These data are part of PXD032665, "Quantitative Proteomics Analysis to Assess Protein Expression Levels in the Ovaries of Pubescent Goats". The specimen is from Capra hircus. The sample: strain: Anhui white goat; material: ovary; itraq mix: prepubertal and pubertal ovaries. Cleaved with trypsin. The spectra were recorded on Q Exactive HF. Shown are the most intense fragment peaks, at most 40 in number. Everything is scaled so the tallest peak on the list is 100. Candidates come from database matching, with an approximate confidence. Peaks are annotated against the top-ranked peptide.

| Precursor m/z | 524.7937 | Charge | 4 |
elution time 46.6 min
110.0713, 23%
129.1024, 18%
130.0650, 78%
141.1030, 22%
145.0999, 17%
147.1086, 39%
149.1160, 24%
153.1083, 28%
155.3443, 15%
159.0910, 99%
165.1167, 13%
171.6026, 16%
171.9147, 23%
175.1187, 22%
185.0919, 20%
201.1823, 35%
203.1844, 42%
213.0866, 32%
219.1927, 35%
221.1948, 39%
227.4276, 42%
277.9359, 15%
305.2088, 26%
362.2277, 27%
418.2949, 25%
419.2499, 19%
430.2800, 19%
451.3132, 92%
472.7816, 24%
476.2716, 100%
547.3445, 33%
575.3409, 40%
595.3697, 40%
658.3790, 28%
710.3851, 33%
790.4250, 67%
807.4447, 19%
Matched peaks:
451.31: y1 +K[+304.2054]
595.37: y3 +GS
710.39: y4 +D
807.44: y5 +P
362.23: b1 +[+304.2054]-G
419.25: b2 +G
476.27: b3 +G
575.34: b4 +V
790.43: b6 +TN
658.38: b5-H2O
547.34: a4
185.09: internal-SP
213.09: internal-PD
159.09: W immonium
305.21: whole tag
Assignment: [+304.2054]-GGGVTNLLWSPDGSK[+304.2054] [0.99]
PTMs: an iTRAQ 8-plex tag on the N-terminus and an iTRAQ 8-plex tag on K15
Calculated monoisotopic mass: 2095.1523 Da
Intensity explained: 53%